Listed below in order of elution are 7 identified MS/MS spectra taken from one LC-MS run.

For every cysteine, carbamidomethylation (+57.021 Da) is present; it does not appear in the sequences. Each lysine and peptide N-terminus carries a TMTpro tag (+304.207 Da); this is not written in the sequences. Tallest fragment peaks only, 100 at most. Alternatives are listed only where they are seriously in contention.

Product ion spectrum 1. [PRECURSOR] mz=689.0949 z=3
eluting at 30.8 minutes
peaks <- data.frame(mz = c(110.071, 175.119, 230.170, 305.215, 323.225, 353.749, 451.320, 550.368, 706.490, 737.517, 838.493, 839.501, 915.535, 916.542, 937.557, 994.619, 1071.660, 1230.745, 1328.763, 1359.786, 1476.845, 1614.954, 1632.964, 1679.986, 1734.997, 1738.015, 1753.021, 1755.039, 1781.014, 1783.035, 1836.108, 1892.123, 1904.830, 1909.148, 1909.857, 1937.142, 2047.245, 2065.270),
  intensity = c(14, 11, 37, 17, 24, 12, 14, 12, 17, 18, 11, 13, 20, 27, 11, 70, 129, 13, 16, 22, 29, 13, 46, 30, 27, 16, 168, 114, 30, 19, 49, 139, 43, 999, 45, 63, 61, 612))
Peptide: KAADVHEVRK
Assignment confidence: highly likely, 90%
Measured neutral mass: 2064.263 Da | Residues the ladder does not order: A2-D4, V5-H6, V8-R9
Fragment assignments: 110.071 is imm H, 305.215 is tag ion, 353.749 is y3++, 451.320 is y1+, 706.490 is y3+, 737.517 is b1+, 994.619 is b4+, 1071.660 is y6+, 1230.745 is b6+, 1328.763 is y9+, 1359.786 is b7+, 1614.954 is b9+, 2065.270 is parent+

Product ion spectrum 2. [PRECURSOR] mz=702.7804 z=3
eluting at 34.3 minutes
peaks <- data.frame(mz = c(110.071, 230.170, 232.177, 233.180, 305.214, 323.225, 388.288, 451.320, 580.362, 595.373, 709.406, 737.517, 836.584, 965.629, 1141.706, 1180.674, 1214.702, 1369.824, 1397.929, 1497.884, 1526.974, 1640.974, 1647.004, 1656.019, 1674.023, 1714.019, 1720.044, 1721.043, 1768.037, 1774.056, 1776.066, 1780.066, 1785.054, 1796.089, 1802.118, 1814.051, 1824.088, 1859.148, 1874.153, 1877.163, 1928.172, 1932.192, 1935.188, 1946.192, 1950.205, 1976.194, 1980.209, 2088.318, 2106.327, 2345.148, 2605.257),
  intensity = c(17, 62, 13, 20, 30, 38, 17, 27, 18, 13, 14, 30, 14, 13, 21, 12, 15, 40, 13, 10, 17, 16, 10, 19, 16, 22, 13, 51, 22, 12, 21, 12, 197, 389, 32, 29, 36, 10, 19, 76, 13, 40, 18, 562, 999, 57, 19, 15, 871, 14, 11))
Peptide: KVEKEEK
Assignment confidence: highly likely, 90%
Measured neutral mass: 2105.319 Da | Residues the ladder does not order: none
Fragment assignments: 305.214 is tag ion, 451.320 is y1+, 580.362 is y2+, 709.406 is y3+, 737.517 is b1+, 836.584 is b2+, 965.629 is b3+, 1141.706 is y4+, 1369.824 is y6+, 1397.929 is b4+, 1526.974 is b5+, 1656.019 is b6+, 2106.327 is parent+

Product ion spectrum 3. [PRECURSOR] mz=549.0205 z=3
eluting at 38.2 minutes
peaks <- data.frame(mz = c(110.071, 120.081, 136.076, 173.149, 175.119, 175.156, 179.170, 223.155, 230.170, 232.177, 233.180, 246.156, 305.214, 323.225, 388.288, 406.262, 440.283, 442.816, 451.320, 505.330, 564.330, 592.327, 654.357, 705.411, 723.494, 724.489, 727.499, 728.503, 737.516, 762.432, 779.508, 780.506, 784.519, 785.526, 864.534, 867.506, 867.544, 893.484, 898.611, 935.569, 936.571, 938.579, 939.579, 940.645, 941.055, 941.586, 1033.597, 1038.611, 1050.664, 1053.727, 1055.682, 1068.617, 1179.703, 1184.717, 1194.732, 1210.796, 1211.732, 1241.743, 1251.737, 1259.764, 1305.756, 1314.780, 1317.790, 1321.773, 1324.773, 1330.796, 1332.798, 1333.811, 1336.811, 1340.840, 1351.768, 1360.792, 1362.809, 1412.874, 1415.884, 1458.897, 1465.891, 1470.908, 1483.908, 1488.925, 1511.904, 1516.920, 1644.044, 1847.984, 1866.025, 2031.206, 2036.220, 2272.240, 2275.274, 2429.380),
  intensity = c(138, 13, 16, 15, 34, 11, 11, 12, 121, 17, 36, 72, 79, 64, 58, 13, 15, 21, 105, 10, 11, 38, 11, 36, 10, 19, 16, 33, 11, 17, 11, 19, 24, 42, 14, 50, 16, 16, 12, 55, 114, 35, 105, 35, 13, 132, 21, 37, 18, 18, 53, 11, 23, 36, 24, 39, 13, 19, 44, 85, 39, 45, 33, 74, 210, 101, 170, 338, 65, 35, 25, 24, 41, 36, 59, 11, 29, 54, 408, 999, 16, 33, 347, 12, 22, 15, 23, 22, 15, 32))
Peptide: EGTIGKK
Assignment confidence: highly likely, 90%
Measured neutral mass: 1644.040 Da | Residues the ladder does not order: E1-T3
Fragment assignments: 305.214 is tag ion, 406.262 is a1+, 451.320 is y1+, 564.330 is a3+, 592.327 is b3+, 705.411 is b4+, 762.432 is b5+, 940.645 is y3+, 1053.727 is y4+, 1194.732 is b6+

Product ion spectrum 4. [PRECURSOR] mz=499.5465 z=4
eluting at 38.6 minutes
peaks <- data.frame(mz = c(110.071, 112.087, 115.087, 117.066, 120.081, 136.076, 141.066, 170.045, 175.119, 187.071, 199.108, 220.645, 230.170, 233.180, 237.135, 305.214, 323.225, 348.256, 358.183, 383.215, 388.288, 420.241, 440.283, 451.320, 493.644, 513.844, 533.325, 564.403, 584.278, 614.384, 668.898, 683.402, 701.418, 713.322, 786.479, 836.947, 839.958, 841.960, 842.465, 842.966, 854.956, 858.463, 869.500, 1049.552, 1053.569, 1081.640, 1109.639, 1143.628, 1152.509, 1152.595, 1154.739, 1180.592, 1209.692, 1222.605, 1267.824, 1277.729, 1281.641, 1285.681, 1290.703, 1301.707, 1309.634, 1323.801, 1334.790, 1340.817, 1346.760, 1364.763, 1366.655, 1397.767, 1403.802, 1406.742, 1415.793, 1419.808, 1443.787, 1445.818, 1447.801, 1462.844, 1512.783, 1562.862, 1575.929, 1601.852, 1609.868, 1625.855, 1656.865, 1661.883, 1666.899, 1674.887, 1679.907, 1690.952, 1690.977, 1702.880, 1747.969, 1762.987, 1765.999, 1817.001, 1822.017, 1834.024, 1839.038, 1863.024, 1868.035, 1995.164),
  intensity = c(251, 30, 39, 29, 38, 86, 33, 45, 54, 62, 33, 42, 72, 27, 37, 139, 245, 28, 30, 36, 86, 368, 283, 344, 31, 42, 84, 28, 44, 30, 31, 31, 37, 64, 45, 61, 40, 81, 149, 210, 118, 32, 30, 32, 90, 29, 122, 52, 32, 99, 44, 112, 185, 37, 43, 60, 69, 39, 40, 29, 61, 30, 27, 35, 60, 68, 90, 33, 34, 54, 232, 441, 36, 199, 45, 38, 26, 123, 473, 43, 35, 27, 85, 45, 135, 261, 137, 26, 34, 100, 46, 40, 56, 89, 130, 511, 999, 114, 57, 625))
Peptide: DIPRPSRPASYK
Assignment confidence: almost certain, 99%
Source protein: non-specific serine/threonine protein kinase (Tnik, A0A0G2K490) | Protein positions: 786-797 | Taxon: Rattus norvegicus | Measured neutral mass: 1994.157 Da | Residues the ladder does not order: P5-R7, P8-A9
Fragment assignments: 112.087 is imm R-NH3, 136.076 is imm Y, 305.214 is tag ion, 420.241 is b1+, 451.320 is y1+, 533.325 is b2+, 614.384 is y2+, 683.402 is y9++, 701.418 is y3+, 786.479 is b4+, 869.500 is y5+, 1109.639 is b7-NH3+, 1209.692 is y8+, 1277.729 is b9-NH3+, 1364.763 is b10-NH3+, 1445.818 is y10-NH3+, 1462.844 is y10+, 1575.929 is y11+, 1995.164 is parent+

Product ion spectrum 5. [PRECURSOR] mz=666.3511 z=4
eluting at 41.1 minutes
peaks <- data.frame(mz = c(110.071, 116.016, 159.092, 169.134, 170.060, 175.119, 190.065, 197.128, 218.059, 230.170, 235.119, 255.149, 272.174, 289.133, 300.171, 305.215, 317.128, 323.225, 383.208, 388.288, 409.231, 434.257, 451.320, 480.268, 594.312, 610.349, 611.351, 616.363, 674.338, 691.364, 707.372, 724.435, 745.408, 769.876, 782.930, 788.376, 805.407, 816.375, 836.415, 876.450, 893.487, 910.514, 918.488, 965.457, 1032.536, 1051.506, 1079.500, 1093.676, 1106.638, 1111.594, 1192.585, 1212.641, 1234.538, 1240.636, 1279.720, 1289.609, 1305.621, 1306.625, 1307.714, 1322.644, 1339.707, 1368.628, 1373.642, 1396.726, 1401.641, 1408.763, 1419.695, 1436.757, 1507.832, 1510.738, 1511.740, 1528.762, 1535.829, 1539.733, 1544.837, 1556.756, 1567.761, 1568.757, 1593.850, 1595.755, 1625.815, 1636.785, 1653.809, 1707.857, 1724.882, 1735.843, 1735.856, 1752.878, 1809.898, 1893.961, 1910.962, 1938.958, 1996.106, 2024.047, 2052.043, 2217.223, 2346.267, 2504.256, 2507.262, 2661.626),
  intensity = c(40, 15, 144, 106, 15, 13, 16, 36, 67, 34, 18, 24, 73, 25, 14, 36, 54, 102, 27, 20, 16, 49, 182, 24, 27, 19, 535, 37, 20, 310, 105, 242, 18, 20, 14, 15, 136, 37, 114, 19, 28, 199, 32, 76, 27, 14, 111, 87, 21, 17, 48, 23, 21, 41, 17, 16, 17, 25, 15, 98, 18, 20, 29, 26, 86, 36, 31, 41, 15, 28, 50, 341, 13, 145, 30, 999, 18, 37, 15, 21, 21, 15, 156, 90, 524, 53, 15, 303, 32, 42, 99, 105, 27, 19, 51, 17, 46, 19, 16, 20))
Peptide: CGVETSNNRPHPVWLCK
Assignment confidence: almost certain, 99%
Source protein: Rabphilin-3A (Rph3a, P47709) | Protein positions: 122-138 | Taxon: Rattus norvegicus | Measured neutral mass: 2661.375 Da | Residues the ladder does not order: C1-R9
Fragment assignments: 110.071 is imm H, 159.092 is imm W, 169.134 is int(PV-CO), 197.128 is int(PV), 235.119 is int(PH), 272.174 is int(WL-CO), 300.171 is int(WL), 305.215 is tag ion, 383.208 is int(PVW), 451.320 is y1+, 611.351 is y2+, 724.435 is y3+, 769.876 is b11-H2O++, 893.487 is y4-NH3+, 910.514 is y4+, 1106.638 is y6+, 1305.621 is b9-NH3+, 1306.625 is b9-NH3+ 13C, 1322.644 is b9+, 1419.695 is b10+, 1528.762 is a11+, 1539.733 is b11-NH3+, 1556.756 is b11+, 1625.815 is a12+, 1636.785 is b12-NH3+, 1653.809 is b12+, 1724.882 is a13+, 1735.856 is b13-NH3+, 1752.878 is b13+, 1910.962 is a14+, 1938.958 is b14+, 2024.047 is y14-H2O+, 2052.043 is b15+

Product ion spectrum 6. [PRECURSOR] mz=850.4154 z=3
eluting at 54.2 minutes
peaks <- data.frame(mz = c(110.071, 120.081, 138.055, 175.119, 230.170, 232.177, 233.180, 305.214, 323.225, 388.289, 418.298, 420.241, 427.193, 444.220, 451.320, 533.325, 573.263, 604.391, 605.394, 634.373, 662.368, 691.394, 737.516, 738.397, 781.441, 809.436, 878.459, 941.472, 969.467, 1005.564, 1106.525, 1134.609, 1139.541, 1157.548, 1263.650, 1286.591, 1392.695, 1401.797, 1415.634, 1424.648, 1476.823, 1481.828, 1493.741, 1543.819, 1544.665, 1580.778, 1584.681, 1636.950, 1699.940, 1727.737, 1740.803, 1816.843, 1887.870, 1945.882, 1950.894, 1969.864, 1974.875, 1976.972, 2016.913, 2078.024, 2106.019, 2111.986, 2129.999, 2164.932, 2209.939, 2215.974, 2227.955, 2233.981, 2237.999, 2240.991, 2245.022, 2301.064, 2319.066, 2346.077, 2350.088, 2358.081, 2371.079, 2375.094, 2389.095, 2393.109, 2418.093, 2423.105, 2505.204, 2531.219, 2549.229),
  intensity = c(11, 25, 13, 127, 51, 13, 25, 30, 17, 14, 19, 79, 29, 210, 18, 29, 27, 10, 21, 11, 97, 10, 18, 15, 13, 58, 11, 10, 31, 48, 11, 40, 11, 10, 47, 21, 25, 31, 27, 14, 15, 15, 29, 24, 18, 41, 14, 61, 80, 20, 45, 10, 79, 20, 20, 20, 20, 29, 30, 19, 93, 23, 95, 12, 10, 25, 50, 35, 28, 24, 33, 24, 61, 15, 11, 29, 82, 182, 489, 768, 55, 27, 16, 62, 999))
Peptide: DLEFCSTEEEKEPGDR
Assignment confidence: almost certain, 99%
Source protein: La-related protein 7 (Larp7, Q5XI01) | Protein positions: 330-345 | Taxon: Rattus norvegicus | Measured neutral mass: 2548.224 Da | Residues the ladder does not order: P13-D15
Fragment assignments: 120.081 is imm F, 175.119 is y1+, 305.214 is tag ion, 420.241 is b1+, 427.193 is y4-NH3+, 444.220 is y4+, 533.325 is b2+, 573.263 is y5+, 634.373 is a3+, 662.368 is b3+, 691.394 is int(EEK), 781.441 is a4+, 809.436 is b4+, 941.472 is a5+, 969.467 is b5+, 1005.564 is y6+, 1134.609 is y7+, 1139.541 is b7-H2O+, 1157.548 is b7+, 1263.650 is y8+, 1286.591 is b8+, 1392.695 is y9+, 1415.634 is b9+, 1493.741 is y10+, 1544.665 is b10+, 1580.778 is y11+, 1740.803 is y12+, 1887.870 is y13+, 1976.972 is b11+, 2016.913 is y14+, 2078.024 is a12+, 2106.019 is b12+, 2111.986 is y15-H2O+, 2129.999 is y15+, 2358.081 is b15-NH3+, 2549.229 is parent+

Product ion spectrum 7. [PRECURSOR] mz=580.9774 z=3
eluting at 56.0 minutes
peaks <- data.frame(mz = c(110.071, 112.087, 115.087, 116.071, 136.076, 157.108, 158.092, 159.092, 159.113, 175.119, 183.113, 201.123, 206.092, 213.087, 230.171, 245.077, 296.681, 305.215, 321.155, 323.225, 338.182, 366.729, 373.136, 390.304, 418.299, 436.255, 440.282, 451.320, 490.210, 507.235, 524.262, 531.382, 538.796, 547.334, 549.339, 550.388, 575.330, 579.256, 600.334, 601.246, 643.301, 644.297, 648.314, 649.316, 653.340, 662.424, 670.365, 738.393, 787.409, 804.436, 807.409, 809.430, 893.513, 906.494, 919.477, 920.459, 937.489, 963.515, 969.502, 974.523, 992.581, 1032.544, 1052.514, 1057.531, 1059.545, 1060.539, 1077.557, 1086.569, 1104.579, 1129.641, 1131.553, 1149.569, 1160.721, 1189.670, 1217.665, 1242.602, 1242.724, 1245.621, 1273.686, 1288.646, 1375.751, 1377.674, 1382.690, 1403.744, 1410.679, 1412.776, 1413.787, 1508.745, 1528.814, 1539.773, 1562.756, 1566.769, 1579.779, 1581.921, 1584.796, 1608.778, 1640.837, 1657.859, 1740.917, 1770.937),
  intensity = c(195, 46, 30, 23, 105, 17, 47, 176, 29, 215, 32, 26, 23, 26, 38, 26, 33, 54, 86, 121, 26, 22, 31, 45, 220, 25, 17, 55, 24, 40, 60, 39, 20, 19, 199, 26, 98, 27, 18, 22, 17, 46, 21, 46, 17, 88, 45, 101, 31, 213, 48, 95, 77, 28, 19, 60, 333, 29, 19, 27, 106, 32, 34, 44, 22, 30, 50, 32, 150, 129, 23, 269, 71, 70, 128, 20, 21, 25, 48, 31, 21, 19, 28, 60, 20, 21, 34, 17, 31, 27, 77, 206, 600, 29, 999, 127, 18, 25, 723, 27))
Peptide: MRPDQATIWYR
Assignment confidence: almost certain, 99%
Source protein: RGD1566320 (Predicted) (Smim26, A6K766) | Protein positions: 1-11 | Taxon: Rattus norvegicus | Measured neutral mass: 1739.910 Da | Residues the ladder does not order: none
Fragment assignments: 112.087 is imm R-NH3, 136.076 is imm Y, 157.108 is y1-H2O+, 158.092 is y1-NH3+, 159.092 is imm W, 175.119 is y1+, 296.681 is b2++, 305.215 is tag ion, 321.155 is y2-NH3+, 338.182 is y2+, 436.255 is b1+, 507.235 is y3-NH3+, 524.262 is y3+, 575.330 is b2-NH3+, 600.334 is b8-H2O++, 653.340 is y10++, 738.393 is y5+, 787.409 is b4-NH3+, 804.436 is b4+, 809.430 is y6+, 919.477 is y7-H2O+, 920.459 is y7-NH3+, 937.489 is y7+, 1052.514 is y8+, 1086.569 is b7-H2O+, 1104.579 is b7+, 1131.553 is y9-H2O+, 1149.569 is y9+, 1189.670 is a8+, 1217.665 is b8+, 1288.646 is y10-NH3+, 1375.751 is a9+, 1403.744 is b9+, 1740.917 is parent+

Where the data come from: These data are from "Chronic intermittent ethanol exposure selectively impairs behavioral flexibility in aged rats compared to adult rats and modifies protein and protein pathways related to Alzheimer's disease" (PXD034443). The sample originates from Rattus norvegicus. Peptides were produced with trypsin as the protease. The peptides were measured on Q Exactive HF.